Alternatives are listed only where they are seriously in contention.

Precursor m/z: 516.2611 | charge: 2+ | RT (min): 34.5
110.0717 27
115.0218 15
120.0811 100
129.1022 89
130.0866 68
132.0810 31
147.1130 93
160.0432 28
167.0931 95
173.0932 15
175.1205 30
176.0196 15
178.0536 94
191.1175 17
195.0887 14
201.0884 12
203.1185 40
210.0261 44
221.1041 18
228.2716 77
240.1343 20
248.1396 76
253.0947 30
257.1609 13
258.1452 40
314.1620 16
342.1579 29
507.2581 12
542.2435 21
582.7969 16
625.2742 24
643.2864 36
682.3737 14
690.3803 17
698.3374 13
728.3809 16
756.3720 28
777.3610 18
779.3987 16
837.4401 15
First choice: H[+57.0215]FAETLEK (confidence 65%) or [+57.0215]-HFAETLEK (confidence 25%)
From protein: Isocitrate dehydrogenase [NADP] (LOC112468056, A0A6J1RJI1); Location: 420-427; Neutral mass: 1030.508 Da
Marked peaks under the best match: 147.1130 = y1; 837.4401 = y7; 342.1579 = b2; 542.2435 = b4; 643.2864 = b5; 756.3720 = b6; 129.1022 = y1-H2O; 130.0866 = y1-NH3; 258.1452 = y2-H2O; 625.2742 = b5-H2O; 167.0931 = a1; 314.1620 = a2; 728.3809 = a6; 507.2581 = precursor-H2O^2; 173.0932 = internal-AE-CO; 201.0884 = internal-AE; 110.0717 = Imm-H; 120.0811 = Imm-F

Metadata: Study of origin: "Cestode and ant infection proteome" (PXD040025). The sample analysed here came from Temnothorax nylanderi. Cleaved with trypsin. Setup: Q Exactive HF, HCD.